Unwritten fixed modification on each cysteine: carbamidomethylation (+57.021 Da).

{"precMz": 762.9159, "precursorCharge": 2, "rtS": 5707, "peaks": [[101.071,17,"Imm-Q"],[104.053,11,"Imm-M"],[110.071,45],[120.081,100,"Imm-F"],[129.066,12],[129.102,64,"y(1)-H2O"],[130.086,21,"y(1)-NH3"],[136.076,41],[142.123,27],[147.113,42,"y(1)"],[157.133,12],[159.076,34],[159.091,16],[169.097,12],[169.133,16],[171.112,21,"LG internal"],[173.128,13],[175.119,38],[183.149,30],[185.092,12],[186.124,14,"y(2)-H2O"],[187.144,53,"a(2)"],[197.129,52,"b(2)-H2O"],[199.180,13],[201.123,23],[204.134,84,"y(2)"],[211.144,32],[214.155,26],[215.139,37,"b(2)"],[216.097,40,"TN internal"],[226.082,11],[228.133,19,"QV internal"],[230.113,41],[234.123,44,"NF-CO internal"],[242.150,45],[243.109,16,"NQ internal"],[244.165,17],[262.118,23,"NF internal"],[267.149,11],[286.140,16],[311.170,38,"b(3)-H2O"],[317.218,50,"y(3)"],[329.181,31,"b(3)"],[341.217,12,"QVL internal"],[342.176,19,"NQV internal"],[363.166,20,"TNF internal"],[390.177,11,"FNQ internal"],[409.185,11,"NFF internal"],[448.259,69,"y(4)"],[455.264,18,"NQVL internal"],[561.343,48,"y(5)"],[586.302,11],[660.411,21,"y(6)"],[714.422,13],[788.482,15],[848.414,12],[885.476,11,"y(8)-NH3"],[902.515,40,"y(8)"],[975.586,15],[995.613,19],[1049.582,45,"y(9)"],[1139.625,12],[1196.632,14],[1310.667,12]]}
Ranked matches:
- ITNFFNQVLMLGK | 0.99
Elemental formula: C71H113N17O18S | Monoisotopic mass: 1523.8170 Da | Matched intensity: 62% | Cleavages seen: 10 of 12 | From protein: Sister chromatid cohesion protein PDS5 homolog B (PDS5B, Q9NTI5) | Protein's organism: Homo sapiens | Observed mass: 1523.817 Da | Order not shown by the fragments: I1-T2, N6-Q7

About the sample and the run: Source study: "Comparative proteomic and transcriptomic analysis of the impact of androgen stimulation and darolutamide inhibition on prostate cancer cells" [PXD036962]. The biological material was derived from Homo sapiens. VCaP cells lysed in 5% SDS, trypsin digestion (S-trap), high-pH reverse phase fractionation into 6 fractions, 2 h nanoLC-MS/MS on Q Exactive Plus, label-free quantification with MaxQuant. The sample was digested using trypsin. Acquisition: HCD on Q Exactive Plus.